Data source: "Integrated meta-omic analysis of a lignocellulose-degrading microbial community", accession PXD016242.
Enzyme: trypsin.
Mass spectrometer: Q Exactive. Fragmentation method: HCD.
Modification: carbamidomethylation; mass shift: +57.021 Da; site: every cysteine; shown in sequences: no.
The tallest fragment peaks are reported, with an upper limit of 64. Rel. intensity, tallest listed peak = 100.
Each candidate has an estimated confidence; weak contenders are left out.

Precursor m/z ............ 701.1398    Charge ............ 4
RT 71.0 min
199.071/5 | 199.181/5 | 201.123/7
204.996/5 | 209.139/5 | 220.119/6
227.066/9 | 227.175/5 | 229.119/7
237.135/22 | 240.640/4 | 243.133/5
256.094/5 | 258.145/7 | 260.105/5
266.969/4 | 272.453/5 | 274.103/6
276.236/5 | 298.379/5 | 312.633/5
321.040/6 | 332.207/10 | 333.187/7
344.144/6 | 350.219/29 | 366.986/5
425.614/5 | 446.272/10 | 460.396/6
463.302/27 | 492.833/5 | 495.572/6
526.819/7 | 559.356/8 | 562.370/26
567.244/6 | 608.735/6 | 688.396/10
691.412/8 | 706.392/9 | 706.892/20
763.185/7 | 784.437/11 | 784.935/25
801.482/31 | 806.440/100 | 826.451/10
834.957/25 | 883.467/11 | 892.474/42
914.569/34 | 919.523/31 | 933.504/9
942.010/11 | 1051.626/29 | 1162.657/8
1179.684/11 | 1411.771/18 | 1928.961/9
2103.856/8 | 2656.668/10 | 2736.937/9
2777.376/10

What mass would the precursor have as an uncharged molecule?
A neutral mass of 2800.530 Da follows from (m/z − 1.00728) × 4.

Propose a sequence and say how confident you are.
- HVIIVEDIVDTGVTMQHLLELLSAR (almost certain, 99%)

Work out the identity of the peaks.
int(II-CO) 199.181
int(VT) 201.123
a2 209.139
int(II) 227.175
int(VE) 229.119
b2 237.135
int(LE) 243.133
int(DTG-H2O) 256.094
int(TGV) 258.145
int(MQ) 260.105
int(DTG) 274.103
b3-H2O 332.207
y3 333.187
int(VED) 344.144
b3 350.219
y4 446.272
b4 463.302
y5 559.356
b5 562.370
y6 688.396
b6 691.412
y12²⁺ 706.392
y14²⁺ 784.437
y7 801.482
b7 806.440
y15-NH3²⁺ 826.451
y15²⁺ 834.957
y16-H2O²⁺ 883.467
y16²⁺ 892.474
y8 914.569
b8 919.523
y17²⁺ 942.010
y9 1051.626
y10-NH3 1162.657
y10 1179.684
y12 1411.771

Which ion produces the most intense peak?
The peak at m/z 806.440 is b7: the first 7 residues (HVIIVED), charge 1+.